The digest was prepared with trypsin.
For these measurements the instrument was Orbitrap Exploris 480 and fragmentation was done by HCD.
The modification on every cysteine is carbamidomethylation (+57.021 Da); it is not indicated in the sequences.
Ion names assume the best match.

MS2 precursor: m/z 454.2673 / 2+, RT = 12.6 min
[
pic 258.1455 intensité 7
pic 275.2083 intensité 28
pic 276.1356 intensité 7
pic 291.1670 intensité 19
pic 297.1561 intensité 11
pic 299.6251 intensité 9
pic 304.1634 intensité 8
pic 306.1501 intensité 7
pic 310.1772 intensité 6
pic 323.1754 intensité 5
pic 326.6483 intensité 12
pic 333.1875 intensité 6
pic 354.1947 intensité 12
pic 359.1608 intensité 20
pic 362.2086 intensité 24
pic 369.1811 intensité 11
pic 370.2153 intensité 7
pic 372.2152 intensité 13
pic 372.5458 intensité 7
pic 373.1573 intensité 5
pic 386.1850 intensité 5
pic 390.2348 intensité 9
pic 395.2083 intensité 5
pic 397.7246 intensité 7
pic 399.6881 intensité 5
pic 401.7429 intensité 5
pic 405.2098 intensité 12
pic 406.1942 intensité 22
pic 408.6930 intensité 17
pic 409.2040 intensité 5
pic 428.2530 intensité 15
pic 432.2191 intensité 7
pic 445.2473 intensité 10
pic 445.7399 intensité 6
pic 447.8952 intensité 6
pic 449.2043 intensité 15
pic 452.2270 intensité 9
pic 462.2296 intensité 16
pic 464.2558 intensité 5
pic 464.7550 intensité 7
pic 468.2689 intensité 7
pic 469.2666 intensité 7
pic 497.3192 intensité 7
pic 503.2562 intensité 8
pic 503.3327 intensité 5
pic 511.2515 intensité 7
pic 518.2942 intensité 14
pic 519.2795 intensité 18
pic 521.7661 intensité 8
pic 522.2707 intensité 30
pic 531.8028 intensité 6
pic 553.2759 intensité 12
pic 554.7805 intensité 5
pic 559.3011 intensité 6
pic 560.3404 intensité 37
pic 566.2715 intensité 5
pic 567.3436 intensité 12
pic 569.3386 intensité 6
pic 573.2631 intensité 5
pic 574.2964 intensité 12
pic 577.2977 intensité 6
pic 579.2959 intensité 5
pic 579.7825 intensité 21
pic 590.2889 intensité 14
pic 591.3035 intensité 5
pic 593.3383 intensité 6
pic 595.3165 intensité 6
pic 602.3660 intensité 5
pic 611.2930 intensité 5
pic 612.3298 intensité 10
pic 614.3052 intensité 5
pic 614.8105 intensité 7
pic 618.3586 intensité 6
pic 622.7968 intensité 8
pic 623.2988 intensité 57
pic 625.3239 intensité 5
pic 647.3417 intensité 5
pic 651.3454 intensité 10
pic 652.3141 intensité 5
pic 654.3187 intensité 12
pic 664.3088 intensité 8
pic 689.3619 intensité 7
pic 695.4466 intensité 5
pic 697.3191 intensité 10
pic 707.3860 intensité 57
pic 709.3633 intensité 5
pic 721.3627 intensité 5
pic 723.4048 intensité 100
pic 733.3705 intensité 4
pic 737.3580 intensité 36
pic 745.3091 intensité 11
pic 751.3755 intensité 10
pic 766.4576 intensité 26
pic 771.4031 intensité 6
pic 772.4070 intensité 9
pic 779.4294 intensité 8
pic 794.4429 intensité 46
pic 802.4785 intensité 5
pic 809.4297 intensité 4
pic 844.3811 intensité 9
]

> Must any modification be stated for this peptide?
Modifications to report: none.

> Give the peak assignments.
723.4048 y6 | 794.4429 y7 | 560.3404 y5 | 275.2083 y2 | 362.2086 y6^2+ | 449.2043 internal YGLD | 518.2942 b5 | 405.2098 b4 | 390.2348 y3 | 397.7246 y7^2+

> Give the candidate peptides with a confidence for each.
LAYGLDKK - 99%

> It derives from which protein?
Chaperone protein DnaK (dnaK, A0AAE6KSK2), residues 175 to 182.

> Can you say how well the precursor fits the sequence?
Theory gives m/z 454.2660; the error is then +2.8 ppm.

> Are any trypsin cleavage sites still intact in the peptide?
No cut occurred after K7, so the count is 1.